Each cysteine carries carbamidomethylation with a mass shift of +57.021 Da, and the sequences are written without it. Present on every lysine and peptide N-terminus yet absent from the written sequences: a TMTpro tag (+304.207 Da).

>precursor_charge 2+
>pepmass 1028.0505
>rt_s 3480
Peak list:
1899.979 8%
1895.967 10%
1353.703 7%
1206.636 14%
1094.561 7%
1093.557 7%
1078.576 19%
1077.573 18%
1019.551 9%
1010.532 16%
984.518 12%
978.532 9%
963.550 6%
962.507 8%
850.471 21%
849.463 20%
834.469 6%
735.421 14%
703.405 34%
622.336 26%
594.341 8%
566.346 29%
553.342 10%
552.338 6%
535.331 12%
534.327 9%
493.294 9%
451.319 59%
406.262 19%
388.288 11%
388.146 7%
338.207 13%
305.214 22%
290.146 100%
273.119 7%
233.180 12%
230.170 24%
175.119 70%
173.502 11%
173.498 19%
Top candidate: TSELNLDQFHDK
How sure: very high
PTMs: only the fixed ones
Chemical formula: C78[13C]14H145N19[15N]4O29
Calculated monoisotopic mass: 2054.0930 Da
Precursor error: -3.2 ppm
Explained intensity: 46%
Cleavages seen: 11 of 11
Order not shown by the fragments: none
Identified fragments: 305.214: intact tag, 406.262: b1, 451.319: y1, 493.294: b2, 566.346: y2, 594.341: a3, 622.336: b3, 703.405: y3, 735.421: b4, 849.463: b5, 850.471: y4, 978.532: y5, 1077.573: b7, 1078.576: b7 isotope, 1093.557: y6, 1094.561: y6 isotope, 1206.636: y7

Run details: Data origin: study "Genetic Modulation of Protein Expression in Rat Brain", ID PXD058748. This sample is of Rattus norvegicus origin. Sample details: material: whole brain. The digest was prepared with trypsin. Peptides were fragmented with HCD and the spectra were recorded on Orbitrap Fusion.